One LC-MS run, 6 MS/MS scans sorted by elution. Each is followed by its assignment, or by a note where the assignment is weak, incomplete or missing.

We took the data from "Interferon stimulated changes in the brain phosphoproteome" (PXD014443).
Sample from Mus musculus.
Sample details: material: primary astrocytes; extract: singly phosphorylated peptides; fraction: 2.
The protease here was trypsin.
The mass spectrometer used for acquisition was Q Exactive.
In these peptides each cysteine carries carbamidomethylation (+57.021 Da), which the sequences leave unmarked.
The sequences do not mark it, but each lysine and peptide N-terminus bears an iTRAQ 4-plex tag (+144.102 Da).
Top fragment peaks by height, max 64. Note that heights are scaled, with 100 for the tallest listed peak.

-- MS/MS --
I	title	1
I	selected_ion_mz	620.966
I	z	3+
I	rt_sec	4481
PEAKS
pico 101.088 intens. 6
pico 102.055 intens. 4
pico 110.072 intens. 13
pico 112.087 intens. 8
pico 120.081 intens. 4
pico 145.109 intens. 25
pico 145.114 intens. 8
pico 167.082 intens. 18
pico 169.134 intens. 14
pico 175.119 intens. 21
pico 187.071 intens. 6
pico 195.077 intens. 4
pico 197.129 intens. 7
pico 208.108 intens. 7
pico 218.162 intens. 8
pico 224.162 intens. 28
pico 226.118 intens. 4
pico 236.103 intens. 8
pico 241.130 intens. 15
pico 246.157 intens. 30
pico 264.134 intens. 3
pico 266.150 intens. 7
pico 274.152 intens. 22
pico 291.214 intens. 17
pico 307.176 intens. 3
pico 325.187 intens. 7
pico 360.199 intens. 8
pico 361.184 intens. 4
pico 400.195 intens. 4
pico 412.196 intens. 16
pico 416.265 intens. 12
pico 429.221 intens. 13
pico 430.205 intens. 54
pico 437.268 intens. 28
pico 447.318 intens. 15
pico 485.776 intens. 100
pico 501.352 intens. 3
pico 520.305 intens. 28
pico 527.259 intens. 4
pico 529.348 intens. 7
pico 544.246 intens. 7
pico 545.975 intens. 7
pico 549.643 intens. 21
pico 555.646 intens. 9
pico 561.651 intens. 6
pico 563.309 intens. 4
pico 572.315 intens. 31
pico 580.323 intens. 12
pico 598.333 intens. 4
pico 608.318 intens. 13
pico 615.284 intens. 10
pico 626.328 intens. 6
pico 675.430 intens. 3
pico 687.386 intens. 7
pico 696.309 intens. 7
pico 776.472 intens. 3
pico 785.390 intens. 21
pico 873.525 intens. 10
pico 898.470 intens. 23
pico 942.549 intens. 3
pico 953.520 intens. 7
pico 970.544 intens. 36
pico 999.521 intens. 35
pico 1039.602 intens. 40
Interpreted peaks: 291.214 -> y1, 447.318 -> y2, 224.162 -> y2++, 675.430 -> y4, 776.472 -> y5, 873.525 -> y6, 437.268 -> y6++, 274.152 -> b1, 361.184 -> b2, 942.549 -> y7-H3PO4, 1039.602 -> y8-H3PO4, 520.305 -> y8-H3PO4++, 430.205 -> b3-H3PO4, 527.259 -> b4-H3PO4, 626.328 -> b5-H3PO4, 246.157 -> a1, 615.284 -> p-NH3+++, 102.055 -> Imm-E, 112.087 -> Imm-R-NH3, 145.109 -> intact tag
Best candidate: ESS[+79.9663]PVPS[+79.9663]PTLDRK
How sure: 98%
Calculated monoisotopic mass: 1859.8675 Da | Precursor neutral mass: 1859.876 Da

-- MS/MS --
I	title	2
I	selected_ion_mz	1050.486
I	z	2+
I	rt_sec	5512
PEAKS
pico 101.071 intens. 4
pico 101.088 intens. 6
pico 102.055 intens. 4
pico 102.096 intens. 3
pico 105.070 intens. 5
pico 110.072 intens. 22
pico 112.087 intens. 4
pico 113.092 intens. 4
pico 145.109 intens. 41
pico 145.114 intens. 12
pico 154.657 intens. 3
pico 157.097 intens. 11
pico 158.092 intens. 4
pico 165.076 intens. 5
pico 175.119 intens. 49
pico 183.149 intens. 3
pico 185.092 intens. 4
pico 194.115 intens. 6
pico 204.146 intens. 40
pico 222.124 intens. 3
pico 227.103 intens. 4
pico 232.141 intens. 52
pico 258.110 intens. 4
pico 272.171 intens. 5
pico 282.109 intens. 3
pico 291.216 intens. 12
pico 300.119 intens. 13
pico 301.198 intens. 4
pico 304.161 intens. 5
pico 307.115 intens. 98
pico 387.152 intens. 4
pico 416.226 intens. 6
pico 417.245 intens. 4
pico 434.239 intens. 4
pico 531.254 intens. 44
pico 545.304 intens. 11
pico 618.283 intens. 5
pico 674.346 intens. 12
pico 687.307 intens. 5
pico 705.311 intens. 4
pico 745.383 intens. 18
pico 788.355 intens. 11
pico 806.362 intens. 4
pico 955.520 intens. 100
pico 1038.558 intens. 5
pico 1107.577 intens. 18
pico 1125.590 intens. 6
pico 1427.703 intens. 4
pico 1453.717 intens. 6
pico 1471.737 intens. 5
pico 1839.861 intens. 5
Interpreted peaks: 175.119 -> y1, 304.161 -> y2, 417.245 -> y3, 545.304 -> y4, 674.346 -> y5, 745.383 -> y6, 955.520 -> y8, 232.141 -> b1, 416.226 -> b3, 531.254 -> b4, 618.283 -> b5, 705.311 -> b6, 806.362 -> b7, 158.092 -> y1-NH3, 1038.558 -> y9-H3PO4, 1125.590 -> y10-H3PO4, 1471.737 -> y14-H3PO4, 687.307 -> b6-H2O, 788.355 -> b7-H2O, 204.146 -> a1, 301.198 -> a2, 157.097 -> int. PS-CO, 185.092 -> int. PS, 258.110 -> int. EQ, 282.109 -> int. PSD-H2O, 300.119 -> int. PSD, 387.152 -> int. PSDS, 101.071 -> Imm-Q, 102.055 -> Imm-E, 112.087 -> Imm-R-NH3, 145.109 -> intact tag
Best candidate: SPSDSSTAST[+79.9663]PIAEQIER
How sure: 85%
Could also be: SPSDSSTAS[+79.9663]TPIAEQIER (confidence 15%)
The doubt is over which residue is modified.
Calculated monoisotopic mass: 2098.9542 Da | Precursor neutral mass: 2098.957 Da

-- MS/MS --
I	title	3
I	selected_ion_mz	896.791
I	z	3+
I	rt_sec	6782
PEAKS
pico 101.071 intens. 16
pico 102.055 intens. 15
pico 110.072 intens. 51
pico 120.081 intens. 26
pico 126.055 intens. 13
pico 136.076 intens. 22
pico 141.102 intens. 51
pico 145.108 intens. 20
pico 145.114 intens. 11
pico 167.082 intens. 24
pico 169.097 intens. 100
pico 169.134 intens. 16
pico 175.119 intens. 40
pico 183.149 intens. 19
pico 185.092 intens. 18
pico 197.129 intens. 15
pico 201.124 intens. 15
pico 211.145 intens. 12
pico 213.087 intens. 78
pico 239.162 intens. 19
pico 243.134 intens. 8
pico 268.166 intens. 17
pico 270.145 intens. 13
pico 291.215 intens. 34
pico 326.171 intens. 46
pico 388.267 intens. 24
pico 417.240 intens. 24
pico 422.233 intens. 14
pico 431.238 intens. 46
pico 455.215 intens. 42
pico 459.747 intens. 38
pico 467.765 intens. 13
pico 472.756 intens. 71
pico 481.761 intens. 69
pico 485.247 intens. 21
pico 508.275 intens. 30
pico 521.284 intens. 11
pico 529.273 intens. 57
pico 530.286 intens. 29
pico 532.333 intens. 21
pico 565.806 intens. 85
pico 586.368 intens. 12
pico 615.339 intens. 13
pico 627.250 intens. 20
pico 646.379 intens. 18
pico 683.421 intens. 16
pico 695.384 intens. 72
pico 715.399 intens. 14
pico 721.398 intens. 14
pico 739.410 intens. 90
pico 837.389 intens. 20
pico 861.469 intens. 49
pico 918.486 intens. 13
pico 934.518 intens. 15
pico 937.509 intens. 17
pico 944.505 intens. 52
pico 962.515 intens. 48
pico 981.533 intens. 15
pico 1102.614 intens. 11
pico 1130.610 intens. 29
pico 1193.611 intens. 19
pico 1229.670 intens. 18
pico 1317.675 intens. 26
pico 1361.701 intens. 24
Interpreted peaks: 175.119 -> y1, 627.250 -> y5, 837.389 -> y7, 532.333 -> b2, 646.379 -> b3, 861.469 -> b5, 431.238 -> b5++, 962.515 -> b6, 481.761 -> b6++, 530.286 -> b7++, 1130.610 -> b8, 565.806 -> b8++, 1229.670 -> b9, 615.339 -> b9++, 529.273 -> y5-H3PO4, 739.410 -> y7-H3PO4, 981.533 -> y9-H3PO4, 1193.611 -> y11-H3PO4, 1361.701 -> y13-H3PO4, 715.399 -> b4-H2O, 422.233 -> b5-H2O++, 944.505 -> b6-H2O, 472.756 -> b6-H2O++, 521.284 -> b7-H2O++, 934.518 -> a6, 1102.614 -> a8, 141.102 -> int. PA-CO, 167.082 -> int. PS-H2O, 169.097 -> int. PA, 169.134 -> int. VP-CO, 183.149 -> int. PI-CO, 185.092 -> int. PS, 197.129 -> int. VP, 211.145 -> int. PI, 213.087 -> int. PD, 243.134 -> int. LE, 268.166 -> int. PAV, 270.145 -> int. TPA, 326.171 -> int. PDL, 455.215 -> int. PDLE, 101.071 -> Imm-Q, 102.055 -> Imm-E, 145.108 -> intact tag
Best candidate: KDNSQTPAVPAPDLEPIPSTS[+79.9663]R
How sure: 55%
Could also be: KDNSQTPAVPAPDLEPIPS[+79.9663]TSR (confidence 25%); KDNSQTPAVPAPDLEPIPST[+79.9663]SR (confidence 15%)
The doubt is over which residue is modified.
Precursor neutral mass: 2687.351 Da

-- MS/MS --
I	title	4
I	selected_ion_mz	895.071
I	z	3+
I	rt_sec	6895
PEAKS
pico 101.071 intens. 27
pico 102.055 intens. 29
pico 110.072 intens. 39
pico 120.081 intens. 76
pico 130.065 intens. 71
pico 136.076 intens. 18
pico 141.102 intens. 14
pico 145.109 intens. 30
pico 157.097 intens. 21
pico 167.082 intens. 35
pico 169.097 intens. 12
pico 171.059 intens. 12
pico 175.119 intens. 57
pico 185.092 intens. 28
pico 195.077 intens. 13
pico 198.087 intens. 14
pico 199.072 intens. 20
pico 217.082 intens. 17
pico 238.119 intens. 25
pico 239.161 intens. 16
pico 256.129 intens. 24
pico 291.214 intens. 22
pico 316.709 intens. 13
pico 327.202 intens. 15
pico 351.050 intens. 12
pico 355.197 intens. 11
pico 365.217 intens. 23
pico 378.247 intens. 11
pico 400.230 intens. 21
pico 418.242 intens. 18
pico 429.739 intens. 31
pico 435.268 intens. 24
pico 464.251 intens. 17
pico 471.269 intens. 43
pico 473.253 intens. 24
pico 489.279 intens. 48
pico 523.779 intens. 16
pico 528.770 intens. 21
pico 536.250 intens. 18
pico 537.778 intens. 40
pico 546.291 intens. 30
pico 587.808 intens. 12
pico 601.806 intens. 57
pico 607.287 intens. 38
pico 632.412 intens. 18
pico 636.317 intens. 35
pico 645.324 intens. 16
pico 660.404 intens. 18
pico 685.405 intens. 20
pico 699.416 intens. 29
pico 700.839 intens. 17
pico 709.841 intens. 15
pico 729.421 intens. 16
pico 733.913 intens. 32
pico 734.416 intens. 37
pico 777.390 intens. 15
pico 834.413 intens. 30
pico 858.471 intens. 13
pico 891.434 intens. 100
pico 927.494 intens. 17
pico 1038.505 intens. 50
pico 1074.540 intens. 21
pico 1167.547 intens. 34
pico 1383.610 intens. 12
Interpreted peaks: 175.119 -> y1, 536.250 -> y4, 607.287 -> y5, 777.390 -> y7, 834.413 -> y8, 891.434 -> y9, 1038.505 -> y10, 1167.547 -> y11, 1383.610 -> y13, 660.404 -> b3, 729.421 -> b4-H3PO4, 365.217 -> b4-H3PO4++, 858.471 -> b5-H3PO4, 429.739 -> b5-H3PO4++, 473.253 -> b6-H3PO4++, 1074.540 -> b7-H3PO4, 537.778 -> b7-H3PO4++, 601.806 -> b8-H3PO4++, 645.324 -> b9-H3PO4++, 709.841 -> b10-H3PO4++, 632.412 -> a3, 199.072 -> int. ES-H2O, 217.082 -> int. ES, 101.071 -> Imm-Q, 102.055 -> Imm-E, 120.081 -> Imm-F, 145.109 -> intact tag
Best candidate: KGWS[+79.9663]ESEQSEEFGGGIATMER
How sure: 98%
Calculated monoisotopic mass: 2682.1876 Da | Precursor neutral mass: 2682.191 Da

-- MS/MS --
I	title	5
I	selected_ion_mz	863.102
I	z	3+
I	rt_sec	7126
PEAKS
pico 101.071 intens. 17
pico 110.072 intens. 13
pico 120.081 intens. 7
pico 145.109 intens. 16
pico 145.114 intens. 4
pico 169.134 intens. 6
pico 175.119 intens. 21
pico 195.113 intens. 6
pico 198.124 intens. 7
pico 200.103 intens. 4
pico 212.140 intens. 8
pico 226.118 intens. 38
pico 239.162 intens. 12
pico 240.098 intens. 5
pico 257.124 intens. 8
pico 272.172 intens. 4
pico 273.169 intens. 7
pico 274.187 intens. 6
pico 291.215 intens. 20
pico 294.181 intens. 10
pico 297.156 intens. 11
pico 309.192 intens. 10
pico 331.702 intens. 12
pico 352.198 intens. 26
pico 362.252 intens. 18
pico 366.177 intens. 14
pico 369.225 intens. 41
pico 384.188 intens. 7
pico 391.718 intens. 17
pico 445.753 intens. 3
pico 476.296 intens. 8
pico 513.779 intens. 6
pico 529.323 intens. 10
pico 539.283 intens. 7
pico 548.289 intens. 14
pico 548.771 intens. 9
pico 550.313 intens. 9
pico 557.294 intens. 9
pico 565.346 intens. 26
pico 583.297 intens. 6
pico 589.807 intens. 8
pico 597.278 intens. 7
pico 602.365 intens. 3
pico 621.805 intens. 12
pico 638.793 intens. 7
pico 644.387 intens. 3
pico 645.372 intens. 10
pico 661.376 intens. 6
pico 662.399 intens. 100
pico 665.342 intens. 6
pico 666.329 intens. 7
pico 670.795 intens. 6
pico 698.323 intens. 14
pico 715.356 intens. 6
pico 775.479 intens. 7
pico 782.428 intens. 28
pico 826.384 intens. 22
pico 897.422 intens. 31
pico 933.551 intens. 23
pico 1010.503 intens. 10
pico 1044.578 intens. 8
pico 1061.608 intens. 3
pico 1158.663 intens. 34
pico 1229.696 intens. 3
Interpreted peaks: 175.119 -> y1, 272.172 -> y2, 369.225 -> y3, 565.346 -> y5, 662.399 -> y6, 331.702 -> y6++, 775.479 -> y7, 933.551 -> y9, 1061.608 -> y10, 1158.663 -> y11, 1229.696 -> y12, 529.323 -> b3, 352.198 -> y3-NH3, 645.372 -> y6-NH3, 1044.578 -> y10-NH3, 782.428 -> b6-H3PO4, 391.718 -> b6-H3PO4++, 513.779 -> b8-H3PO4++, 557.294 -> b9-H3PO4++, 597.278 -> b9-H2O++, 670.795 -> b10-H2O++, 666.329 -> b11-H3PO4++, 195.113 -> int. PP, 198.124 -> int. PQ-CO, 200.103 -> int. QA, 226.118 -> int. PQ, 294.181 -> int. PPV, 297.156 -> int. APQ, 384.188 -> int. PQAS, 101.071 -> Imm-Q, 120.081 -> Imm-F, 145.109 -> intact tag
Best candidate: VERPSS[+79.9663]PFSM[+15.9949]APQASLPPVPPR
How sure: 85%
Could also be: VERPS[+79.9663]SPFSM[+15.9949]APQASLPPVPPR (confidence 10%)
The doubt is over which residue is modified.
Calculated monoisotopic mass: 2586.2787 Da | Precursor neutral mass: 2586.284 Da

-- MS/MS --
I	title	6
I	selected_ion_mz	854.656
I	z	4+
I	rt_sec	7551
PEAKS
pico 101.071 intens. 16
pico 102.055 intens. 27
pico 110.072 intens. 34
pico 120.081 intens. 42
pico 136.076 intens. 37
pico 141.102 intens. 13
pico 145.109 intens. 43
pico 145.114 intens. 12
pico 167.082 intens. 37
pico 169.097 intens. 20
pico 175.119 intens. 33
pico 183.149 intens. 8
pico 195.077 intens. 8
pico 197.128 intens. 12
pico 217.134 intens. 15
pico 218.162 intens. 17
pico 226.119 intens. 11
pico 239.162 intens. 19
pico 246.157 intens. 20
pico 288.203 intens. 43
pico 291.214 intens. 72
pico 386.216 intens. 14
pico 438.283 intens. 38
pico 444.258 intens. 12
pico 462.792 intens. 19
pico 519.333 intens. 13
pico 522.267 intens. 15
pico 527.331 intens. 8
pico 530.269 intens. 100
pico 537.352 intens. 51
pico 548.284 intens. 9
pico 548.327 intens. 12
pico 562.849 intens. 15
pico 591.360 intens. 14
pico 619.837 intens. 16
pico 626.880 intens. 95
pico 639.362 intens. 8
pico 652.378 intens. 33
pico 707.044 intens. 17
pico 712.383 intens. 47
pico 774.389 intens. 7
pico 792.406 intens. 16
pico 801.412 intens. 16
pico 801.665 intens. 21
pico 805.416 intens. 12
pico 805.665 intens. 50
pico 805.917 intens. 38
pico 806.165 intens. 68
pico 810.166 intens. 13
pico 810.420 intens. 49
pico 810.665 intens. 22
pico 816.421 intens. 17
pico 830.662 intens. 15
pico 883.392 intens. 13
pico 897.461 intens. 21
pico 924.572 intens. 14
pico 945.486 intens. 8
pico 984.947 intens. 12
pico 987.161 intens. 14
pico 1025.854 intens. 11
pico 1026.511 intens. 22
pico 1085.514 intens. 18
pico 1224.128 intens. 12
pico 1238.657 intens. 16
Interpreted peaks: 291.214 -> y1, 438.283 -> y2, 537.352 -> y3, 652.378 -> y4, 924.572 -> y5, 462.792 -> y5++, 519.333 -> y6++, 562.849 -> y7++, 591.360 -> y8++, 626.880 -> y9++, 712.383 -> y17+++, 246.157 -> b1, 897.461 -> y14-NH3++, 386.216 -> b3-H2O, 530.269 -> b5-H3PO4, 774.389 -> b7-H3PO4, 218.162 -> a1, 141.102 -> int. PA-CO, 169.097 -> int. PA, 101.071 -> Imm-Q, 102.055 -> Imm-E, 120.081 -> Imm-F, 145.109 -> intact tag
Best candidate: TGTGS[+79.9663]PFAGNS[+79.9663]PAREGEQDAGSLKDVFK
How sure: 75%
Could also be: TGT[+79.9663]GSPFAGNS[+79.9663]PAREGEQDAGSLKDVFK (confidence 15%)
The doubt is over which residue is modified.
Precursor neutral mass: 3414.595 Da